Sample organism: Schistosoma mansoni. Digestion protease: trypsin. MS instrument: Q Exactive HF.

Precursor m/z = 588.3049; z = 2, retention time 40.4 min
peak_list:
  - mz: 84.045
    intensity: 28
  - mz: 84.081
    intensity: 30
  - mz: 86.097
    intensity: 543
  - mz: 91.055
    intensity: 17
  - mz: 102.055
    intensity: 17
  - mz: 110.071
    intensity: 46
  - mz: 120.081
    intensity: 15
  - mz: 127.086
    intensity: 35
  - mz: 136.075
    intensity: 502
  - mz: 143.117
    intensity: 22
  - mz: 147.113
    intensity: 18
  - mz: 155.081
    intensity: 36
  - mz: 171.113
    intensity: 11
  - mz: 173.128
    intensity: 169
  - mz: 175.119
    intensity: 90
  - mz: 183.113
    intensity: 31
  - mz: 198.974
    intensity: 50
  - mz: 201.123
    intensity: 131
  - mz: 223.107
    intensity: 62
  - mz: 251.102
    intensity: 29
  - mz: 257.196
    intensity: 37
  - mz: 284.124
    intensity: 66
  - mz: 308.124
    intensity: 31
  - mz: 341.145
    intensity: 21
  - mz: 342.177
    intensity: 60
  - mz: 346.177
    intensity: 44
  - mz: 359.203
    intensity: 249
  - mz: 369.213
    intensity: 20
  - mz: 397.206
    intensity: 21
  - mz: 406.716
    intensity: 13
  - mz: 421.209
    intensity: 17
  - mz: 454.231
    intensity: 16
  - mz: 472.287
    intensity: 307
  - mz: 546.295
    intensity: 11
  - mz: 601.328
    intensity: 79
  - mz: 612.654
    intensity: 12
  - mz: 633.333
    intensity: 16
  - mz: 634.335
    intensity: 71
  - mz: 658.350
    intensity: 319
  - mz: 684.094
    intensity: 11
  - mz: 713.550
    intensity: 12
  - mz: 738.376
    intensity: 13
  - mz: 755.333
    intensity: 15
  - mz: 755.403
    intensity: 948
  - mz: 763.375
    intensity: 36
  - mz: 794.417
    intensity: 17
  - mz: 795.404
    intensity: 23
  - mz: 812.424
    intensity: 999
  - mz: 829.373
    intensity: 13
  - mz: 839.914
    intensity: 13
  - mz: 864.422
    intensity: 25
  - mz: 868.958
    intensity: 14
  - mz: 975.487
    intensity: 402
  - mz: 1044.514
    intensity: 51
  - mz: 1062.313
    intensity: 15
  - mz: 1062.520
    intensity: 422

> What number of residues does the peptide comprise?
11 amino acid residues.

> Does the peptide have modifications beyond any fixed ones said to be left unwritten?
No modifications to list.

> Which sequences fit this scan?
ISYGPGEIPSR (99%)

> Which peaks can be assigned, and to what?
y1 at 175.119, y3 at 359.203, y4 at 472.287, y5 at 601.328, y6 at 658.350, y7 at 755.403, y8 at 812.424, y8++ at 406.716, y9 at 975.487, y10 at 1062.520, b2 at 201.123, b4 at 421.209, y3-NH3 at 342.177, y7-NH3 at 738.376, y8-H2O at 794.417, y8-NH3 at 795.404, y10-H2O at 1044.514, b2-H2O at 183.113, b3-H2O at 346.177, a2 at 173.128, internal GP-CO at 127.086, internal GP at 155.081, internal SY-CO at 223.107, internal SY at 251.102, internal PGE at 284.124, internal SYG at 308.124, internal GPGE at 341.145, internal PGEI at 397.206, immonium E-H2O at 84.045, immonium L/I at 86.097, immonium E at 102.055, immonium Y at 136.075

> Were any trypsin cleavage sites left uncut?
No missed cleavages.

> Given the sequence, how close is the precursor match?
The deviation from the calculated m/z of 588.3064 is -2.5 ppm.